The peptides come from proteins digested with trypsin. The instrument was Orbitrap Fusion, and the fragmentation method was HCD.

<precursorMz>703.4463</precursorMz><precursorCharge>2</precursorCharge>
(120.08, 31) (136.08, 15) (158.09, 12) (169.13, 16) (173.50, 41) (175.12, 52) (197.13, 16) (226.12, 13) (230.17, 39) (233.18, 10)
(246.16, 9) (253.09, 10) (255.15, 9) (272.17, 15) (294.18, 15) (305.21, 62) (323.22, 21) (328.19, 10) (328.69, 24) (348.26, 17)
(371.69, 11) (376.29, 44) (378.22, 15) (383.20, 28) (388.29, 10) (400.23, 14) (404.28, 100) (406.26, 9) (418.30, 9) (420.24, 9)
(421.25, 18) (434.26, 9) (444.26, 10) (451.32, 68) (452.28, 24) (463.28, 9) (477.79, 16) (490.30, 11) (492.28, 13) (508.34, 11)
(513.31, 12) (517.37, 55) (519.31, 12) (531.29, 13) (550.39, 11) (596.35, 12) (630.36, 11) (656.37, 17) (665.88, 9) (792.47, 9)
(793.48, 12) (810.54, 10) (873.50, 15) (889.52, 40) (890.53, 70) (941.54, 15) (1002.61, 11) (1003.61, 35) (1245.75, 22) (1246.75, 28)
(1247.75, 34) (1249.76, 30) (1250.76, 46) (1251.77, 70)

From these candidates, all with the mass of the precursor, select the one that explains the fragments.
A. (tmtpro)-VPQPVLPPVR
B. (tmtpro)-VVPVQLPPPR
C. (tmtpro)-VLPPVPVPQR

C, i.e. (tmtpro)-VLPPVPVPQR. The counts of b and y ions that match are 3 for A, 5 for B and 9 for C.

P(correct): 0.98
Ions assigned:
175.12,y1
400.23,y3
596.35,y5
792.47,y7
889.52,y8
1002.61,y9
404.28,b1
517.37,b2
810.54,b5
158.09,y1-NH3
383.20,y3-NH3
376.29,a1
294.18,internal PPV
490.30,internal PPVPV
305.21,whole tag